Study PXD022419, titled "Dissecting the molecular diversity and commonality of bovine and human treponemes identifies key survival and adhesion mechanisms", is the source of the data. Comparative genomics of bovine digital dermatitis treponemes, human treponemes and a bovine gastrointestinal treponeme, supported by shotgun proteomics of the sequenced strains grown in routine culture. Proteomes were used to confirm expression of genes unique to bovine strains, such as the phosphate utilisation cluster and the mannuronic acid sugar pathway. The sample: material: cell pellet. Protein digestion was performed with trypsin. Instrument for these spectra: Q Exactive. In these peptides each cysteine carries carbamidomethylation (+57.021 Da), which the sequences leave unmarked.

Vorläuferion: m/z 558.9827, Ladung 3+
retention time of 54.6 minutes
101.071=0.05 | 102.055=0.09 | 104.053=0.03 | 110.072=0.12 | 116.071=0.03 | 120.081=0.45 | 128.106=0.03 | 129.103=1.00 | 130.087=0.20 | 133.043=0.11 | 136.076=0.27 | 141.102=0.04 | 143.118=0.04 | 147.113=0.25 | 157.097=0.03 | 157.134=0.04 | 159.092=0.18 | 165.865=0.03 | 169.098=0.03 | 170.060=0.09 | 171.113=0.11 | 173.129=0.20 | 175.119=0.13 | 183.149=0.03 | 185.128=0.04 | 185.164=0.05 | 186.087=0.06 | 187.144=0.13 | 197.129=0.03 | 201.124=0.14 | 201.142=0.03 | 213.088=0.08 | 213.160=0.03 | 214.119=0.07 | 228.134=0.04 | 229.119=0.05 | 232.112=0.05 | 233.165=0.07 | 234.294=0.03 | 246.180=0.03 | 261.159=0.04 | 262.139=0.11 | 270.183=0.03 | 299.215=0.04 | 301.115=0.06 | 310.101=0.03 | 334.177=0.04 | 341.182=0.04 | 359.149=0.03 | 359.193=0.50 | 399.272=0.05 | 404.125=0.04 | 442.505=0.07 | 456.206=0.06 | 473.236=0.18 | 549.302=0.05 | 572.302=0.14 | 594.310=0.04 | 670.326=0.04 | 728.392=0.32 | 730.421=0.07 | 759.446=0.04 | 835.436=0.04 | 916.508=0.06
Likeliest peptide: IKYGLCVLGVVNPDK, 90%
Precursor mass error: +5.3 ppm | Intensity explained: 49% | From protein: Selenide, water dikinase (selD, A0A0B7GWY0) | Position in protein: 137-151 | Residues the ladder does not order: I1-L8, G9-V10
Fragment annotation: 147.113 [y1], 262.139 [y2], 359.193 [y3], 473.236 [y4], 572.302 [y5], 728.392 [y7], 129.103 [y1-H2O], 130.087 [y1-NH3], 341.182 [y3-H2O], 456.206 [y4-NH3], 270.183 [int VLG], 334.177 [int YGL], 133.043 [imm C(cam)], 136.076 [imm Y]